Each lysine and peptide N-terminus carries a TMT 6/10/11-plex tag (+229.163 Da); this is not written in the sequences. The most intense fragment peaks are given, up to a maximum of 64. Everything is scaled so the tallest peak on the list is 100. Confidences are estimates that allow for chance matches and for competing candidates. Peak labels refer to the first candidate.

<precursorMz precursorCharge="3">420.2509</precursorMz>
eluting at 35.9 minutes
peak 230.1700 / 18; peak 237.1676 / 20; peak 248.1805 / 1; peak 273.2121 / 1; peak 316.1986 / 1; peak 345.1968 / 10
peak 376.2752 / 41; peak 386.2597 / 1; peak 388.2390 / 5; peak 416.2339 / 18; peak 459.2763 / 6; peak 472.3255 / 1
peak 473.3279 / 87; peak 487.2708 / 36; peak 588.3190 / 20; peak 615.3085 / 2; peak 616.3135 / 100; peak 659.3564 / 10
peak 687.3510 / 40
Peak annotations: {"y(1) +K": 376.2752, "y(2) +P": 473.3279, "y(2) 2+": 237.1676, "b(1) +D": 345.1968, "b(2) +A": 416.2339, "b(3) +A": 487.2708, "b(4) +E": 616.3135, "b(5) +A": 687.3510, "a(2)": 388.2390, "a(3)": 459.2763, "a(4)": 588.3190, "a(5)": 659.3564, "whole tag": 230.1700}
Rank 1: DAAEAVPK
Confidence in the match: 0.99
Modified residues: only the fixed ones; Molecular formula: C50[13C]8H97N11[15N]2O17; Monoisotopic mass: 1257.7334 Da

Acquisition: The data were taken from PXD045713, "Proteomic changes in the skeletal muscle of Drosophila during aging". The biological material was derived from Drosophila melanogaster. Sample conditions: run type: fraction series; strain: w1118; material: thorax (skeletal muscle), male; mixed conditions: age 1 week and 8 weeks; fraction: 3. Proteins were cut into peptides with trypsin. Mass spectrometer: Orbitrap Fusion. Fragmentation method: HCD.